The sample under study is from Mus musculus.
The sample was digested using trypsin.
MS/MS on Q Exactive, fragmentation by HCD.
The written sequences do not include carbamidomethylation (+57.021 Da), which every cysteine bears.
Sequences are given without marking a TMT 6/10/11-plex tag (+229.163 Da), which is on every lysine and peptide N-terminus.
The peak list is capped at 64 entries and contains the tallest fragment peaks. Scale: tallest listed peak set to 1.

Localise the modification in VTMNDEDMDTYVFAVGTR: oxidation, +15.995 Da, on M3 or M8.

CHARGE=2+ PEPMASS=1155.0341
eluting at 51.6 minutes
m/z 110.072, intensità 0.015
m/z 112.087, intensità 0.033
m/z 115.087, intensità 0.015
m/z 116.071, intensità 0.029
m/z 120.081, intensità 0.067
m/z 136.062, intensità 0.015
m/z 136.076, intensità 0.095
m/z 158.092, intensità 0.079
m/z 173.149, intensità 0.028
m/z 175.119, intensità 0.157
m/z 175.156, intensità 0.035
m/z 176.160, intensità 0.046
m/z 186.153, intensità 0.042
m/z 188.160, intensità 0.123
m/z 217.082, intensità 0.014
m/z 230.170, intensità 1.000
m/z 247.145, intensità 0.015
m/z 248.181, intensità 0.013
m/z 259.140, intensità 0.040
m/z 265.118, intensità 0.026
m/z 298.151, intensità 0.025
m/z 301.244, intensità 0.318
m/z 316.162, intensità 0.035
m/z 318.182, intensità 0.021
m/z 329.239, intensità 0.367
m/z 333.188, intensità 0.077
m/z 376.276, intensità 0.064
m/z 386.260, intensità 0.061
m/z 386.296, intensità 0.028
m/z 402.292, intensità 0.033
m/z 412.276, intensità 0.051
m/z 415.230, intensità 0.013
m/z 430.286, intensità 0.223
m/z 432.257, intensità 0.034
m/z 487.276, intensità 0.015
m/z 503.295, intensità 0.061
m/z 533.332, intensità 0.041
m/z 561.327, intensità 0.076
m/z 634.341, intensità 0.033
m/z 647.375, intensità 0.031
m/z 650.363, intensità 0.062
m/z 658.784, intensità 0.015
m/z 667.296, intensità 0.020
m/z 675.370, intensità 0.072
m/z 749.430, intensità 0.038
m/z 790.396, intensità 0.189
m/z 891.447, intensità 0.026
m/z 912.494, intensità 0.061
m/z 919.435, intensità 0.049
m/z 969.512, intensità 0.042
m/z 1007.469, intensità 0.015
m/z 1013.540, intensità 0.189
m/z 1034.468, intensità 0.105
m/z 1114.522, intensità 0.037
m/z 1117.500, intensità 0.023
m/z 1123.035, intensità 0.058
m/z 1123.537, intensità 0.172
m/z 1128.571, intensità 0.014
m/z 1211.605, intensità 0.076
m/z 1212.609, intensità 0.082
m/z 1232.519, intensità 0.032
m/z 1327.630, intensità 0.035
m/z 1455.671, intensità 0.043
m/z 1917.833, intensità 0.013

The modification is on M8: VTMNDEDM[+15.9949]DTYVFAVGTR. M8 fits b3 at 561.327, b5 at 790.396 and b7 at 1034.468; the alternative, M3, fails to.

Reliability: 0.99
Peak labels:
m/z 112.09: immonium R-NH3
m/z 120.08: immonium F
m/z 136.08: immonium Y
m/z 158.09: y1-NH3
m/z 175.12: y1
m/z 217.08: int. DT
m/z 230.17: tag ion
m/z 247.15: int. VF
m/z 259.14: y2-NH3
m/z 265.12: int. TY
m/z 301.24: a1
m/z 316.16: y3-NH3
m/z 318.18: int. VFA
m/z 329.24: b1
m/z 333.19: y3
m/z 402.29: a2
m/z 412.28: b2-H2O
m/z 415.23: y4-NH3
m/z 430.29: b2
m/z 432.26: y4
m/z 503.30: y5
m/z 533.33: a3
m/z 561.33: b3
m/z 647.38: a4
m/z 650.36: y6
m/z 675.37: b4
m/z 749.43: y7
m/z 790.40: b5
m/z 891.45: a6
m/z 912.49: y8
m/z 919.44: b6
m/z 1013.54: y9
m/z 1034.47: b7
m/z 1117.50: b8-CH4SO
m/z 1123.04: prec-CH4SO++
m/z 1128.57: y10
m/z 1211.61: y11-CH4SO
m/z 1212.61: y11-CH4SO M+1
m/z 1455.67: y13-CH4SO